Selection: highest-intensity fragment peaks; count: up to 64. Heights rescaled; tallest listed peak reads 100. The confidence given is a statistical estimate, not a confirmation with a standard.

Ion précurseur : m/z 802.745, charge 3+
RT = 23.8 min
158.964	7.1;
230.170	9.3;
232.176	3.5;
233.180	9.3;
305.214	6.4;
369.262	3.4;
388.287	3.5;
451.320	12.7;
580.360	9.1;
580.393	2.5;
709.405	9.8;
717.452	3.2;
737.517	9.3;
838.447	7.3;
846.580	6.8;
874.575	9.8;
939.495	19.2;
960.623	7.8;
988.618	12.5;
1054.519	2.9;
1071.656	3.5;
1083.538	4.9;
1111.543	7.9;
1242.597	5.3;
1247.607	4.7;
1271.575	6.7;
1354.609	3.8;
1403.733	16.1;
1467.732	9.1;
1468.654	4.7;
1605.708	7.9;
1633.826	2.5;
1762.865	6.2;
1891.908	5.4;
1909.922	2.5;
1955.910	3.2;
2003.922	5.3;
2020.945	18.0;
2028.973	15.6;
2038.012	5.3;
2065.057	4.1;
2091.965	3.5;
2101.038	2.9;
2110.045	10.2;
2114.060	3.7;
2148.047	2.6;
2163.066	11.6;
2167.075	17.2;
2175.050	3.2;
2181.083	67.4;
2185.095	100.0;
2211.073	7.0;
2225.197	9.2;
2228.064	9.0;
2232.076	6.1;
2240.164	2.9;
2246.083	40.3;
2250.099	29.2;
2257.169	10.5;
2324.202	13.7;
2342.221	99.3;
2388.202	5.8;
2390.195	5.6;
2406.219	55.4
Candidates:
1. (tmtpro)-K(tmtpro)HNM(ox)C(cam)GDTEEEK(tmtpro) (confident, 99%)
Elemental formula: C81[13C]21H167N21[15N]6O34S2 | Theoretical neutral mass: 2405.2137 Da | Cleavages seen: 11 of 11 | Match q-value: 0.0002 | Source protein: Glutathione S-transferase Mu 5 (Gstm5, Q9Z1B2) | Species: Rattus norvegicus
Ion assignments: 305.214 is whole tag, 369.262 is b1(2+), 451.320 is y1, 580.360 is y2, 709.405 is y3, 737.517 is b1, 838.447 is y4, 846.580 is a2, 874.575 is b2, 939.495 is y5, 960.623 is a3, 988.618 is b3, 1054.519 is y6, 1071.656 is b4-CH4SO, 1111.543 is y7, 1271.575 is y8, 1354.609 is y9-CH4SO, 1403.733 is b7-CH4SO, 1467.732 is b7, 1468.654 is y10-CH4SO, 1605.708 is y11-CH4SO, 1633.826 is b9-CH4SO, 1762.865 is b10-CH4SO, 1891.908 is b11-CH4SO, 1955.910 is b11, 2406.219 is p

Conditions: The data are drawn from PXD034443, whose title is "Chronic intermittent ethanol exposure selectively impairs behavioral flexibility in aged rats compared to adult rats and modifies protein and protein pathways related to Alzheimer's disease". The analysed material came from Rattus norvegicus. Recorded for this sample: material: hippocampus; time: aged (70 weeks old at start); tmt mix: ethanol gavage and water gavage rats; fraction: 24. The protein sample was treated with trypsin for digestion. Spectra from Q Exactive HF.